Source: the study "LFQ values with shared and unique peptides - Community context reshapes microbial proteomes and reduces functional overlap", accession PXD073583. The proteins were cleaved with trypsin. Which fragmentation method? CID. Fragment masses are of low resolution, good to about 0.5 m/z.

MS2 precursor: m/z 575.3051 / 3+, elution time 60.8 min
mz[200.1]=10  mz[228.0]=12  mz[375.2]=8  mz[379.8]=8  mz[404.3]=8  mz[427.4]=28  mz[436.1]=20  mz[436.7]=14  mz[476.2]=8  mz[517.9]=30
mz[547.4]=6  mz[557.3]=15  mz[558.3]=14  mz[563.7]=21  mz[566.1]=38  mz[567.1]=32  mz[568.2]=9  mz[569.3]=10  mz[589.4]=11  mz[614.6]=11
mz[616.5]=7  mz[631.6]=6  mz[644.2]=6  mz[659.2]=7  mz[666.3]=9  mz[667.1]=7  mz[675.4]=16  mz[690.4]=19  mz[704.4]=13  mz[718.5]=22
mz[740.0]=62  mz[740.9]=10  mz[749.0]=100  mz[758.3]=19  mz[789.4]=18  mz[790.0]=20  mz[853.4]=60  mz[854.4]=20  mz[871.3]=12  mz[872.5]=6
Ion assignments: 200.1 a2, 228.0 b2, 375.2 b3, 404.3 y4, 427.4 y8^2 or b8-18^2, 436.1 b8^2, 476.2 b4, 517.9 b9^2, 569.3 p-18^3, 589.4 y6, 659.2 a6, 666.3 y13-18^2, 675.4 y13^2, 690.4 y7, 704.4 b13^2, 740.0 y14-18^2, 749.0 y14^2, 758.3 b7, 789.4 b15^2, 853.4 y8, 854.4 y8 isotope, 871.3 b8, 872.5 b8 isotope
Interpretation: NLFTPNAIYTNASGLK
Match confidence: 99%
Alternatives: nothing close
Elemental formula: C78H122N20O24 | Precursor mass error: -0.4 ppm | Explained intensity: 67% | Bonds covered: 10 of 15 | From protein: 5'-nucleotidase (SAMN02745229_03951, A0A1M6FPE3) | Position in protein: 157-172 | Species: Butyrivibrio fibrisolvens | Measured neutral mass: 1722.893 Da | Order not fixed by the main ion series: N1-L2, P5-A7, N11-A12, G14-L15